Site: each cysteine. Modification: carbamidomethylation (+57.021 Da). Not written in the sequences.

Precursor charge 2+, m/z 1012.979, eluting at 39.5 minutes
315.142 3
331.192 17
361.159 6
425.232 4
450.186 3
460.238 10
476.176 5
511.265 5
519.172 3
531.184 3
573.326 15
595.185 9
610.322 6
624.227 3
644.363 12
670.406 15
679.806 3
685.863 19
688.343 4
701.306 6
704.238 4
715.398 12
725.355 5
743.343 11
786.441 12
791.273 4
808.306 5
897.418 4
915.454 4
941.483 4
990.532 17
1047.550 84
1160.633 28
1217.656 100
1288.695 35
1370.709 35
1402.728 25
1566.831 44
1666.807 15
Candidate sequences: {"NVM[+15.9949]DM[+15.9949]NAGLGGFAAALESPK": "very strong, 99%"}
Elemental formula: C85H137N23O30S2
Calculated monoisotopic mass: 2023.9343 Da
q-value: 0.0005
Protein: Probable methyltransferase PMT14 (At4g18030, Q94EJ6)
Protein's organism: Arabidopsis thaliana
Measured neutral mass: 2023.943 Da
Labelled peaks:
331.192,y3
361.159,b3
460.238,y4
476.176,b4
573.326,y5
644.363,y6
715.398,y7
786.441,y8
791.273,b7-NH3
808.306,b7
897.418,y18-H2O^2+
990.532,y10
1047.550,y11
1160.633,y12
1217.656,y13
1288.695,y14
1402.728,y15

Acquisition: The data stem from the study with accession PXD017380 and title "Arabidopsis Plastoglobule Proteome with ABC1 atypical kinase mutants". Taxonomy: Arabidopsis thaliana. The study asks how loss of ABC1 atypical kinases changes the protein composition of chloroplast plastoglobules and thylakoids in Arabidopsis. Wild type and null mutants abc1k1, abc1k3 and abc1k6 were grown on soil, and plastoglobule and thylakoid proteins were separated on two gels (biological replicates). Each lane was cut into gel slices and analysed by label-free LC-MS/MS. The sample: strain: Col-0; time: 2.5 weeks growth; medium: soil, 16 hour photoperiod. Proteins were cut into peptides with trypsin. Mass spectrometer: Q Exactive.